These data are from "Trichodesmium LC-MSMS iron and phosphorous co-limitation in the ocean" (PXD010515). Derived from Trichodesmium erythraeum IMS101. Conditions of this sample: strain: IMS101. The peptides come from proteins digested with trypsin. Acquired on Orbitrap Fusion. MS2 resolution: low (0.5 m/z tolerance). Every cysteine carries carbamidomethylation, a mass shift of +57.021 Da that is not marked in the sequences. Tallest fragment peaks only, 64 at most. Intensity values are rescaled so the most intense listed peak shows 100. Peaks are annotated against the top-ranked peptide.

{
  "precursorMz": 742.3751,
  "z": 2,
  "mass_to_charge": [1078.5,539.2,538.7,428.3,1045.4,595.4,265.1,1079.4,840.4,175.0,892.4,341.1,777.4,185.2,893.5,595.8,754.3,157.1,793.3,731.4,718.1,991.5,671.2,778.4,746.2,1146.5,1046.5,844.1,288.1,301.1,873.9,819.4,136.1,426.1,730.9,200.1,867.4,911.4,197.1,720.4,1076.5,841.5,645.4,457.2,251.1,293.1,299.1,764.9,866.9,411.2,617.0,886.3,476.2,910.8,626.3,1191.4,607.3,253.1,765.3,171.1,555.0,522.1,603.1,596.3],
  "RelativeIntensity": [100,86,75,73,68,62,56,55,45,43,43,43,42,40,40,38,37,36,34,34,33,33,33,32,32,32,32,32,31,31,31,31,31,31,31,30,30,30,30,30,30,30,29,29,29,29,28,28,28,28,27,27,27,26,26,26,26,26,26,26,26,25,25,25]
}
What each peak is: 175.0 -> y1; 428.3 -> y4; 777.4 -> y7; 892.4 -> y8; 991.5 -> y9; 1078.5 -> y10; 293.1 -> b2; 157.1 -> y1-H2O; 411.2 -> y4-NH3; 476.2 -> b4-NH3; 265.1 -> a2; 136.1 -> imm Y; 1079.4 -> y10 M+1
Leading candidate: EYISVDSVYPVGR, probability 99%
Explained intensity: 26%
Backbone bonds with an ion: 7 of 12
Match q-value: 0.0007
Organism: Trichodesmium erythraeum
Neutral mass: 1482.736 Da
Order not shown by the fragments: E1-Y2, S7-Y9, P10-G12